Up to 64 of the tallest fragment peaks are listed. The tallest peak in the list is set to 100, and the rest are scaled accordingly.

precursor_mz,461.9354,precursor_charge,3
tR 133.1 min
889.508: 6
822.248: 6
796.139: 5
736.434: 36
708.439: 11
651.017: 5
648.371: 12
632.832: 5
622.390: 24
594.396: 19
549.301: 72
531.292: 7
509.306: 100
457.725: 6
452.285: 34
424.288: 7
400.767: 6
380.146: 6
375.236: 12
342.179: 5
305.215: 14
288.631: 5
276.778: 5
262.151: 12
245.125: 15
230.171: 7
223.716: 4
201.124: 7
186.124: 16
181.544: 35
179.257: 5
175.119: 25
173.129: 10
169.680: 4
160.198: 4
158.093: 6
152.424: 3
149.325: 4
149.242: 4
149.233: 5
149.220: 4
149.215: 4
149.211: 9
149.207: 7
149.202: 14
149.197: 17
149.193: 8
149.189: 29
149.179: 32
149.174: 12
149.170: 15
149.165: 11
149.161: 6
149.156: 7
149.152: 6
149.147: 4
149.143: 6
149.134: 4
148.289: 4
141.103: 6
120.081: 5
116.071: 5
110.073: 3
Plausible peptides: {"(tmtpro)-FGLNVSSISR": "99%"}
PTMs: a TMTpro tag on the N-terminus | Elemental formula: C55[13C]7H103N15[15N]2O18 | Theoretical neutral mass: 1382.7843 Da | Precursor mass error: +0.1 ppm | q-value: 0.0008 | From protein: SAP domain-containing ribonucleoprotein (Sarnp, Q9D1J3) | Protein's organism: Mus musculus | Observed mass: 1382.784 Da
Interpreted peaks:
- 175.12: y1
- 262.15: y2
- 375.24: y3
- 549.30: y5
- 648.37: y6
- 452.29: b1
- 509.31: b2
- 622.39: b3
- 736.43: b4
- 158.09: y1-NH3
- 245.13: y2-NH3
- 531.29: y5-H2O
- 424.29: a1
- 594.40: a3
- 708.44: a4
- 173.13: int(SI-CO)
- 201.12: int(SI)
- 120.08: Imm-F
- 305.22: cleaved tag

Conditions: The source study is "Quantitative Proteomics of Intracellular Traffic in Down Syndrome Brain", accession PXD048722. The sample originates from Mus musculus. The study asks whether chronic fluoxetine treatment in young adulthood changes the synaptic proteome of the cerebral cortex in the Ts65Dn Down syndrome mouse model compared with euploid littermates. Male trisomic and euploid mice received fluoxetine or water from 28 to 88 days of age (4 per group), and synaptic fractions were compared by multiplexed quantitative proteomics. Recorded for this sample: strain: Ts65Dn x B6C3F1 offspring; material: cerebral cortex synaptic fraction; extract: Triton-insoluble synaptic fraction. Digest: trypsin. The mass spectrometer was Orbitrap Fusion.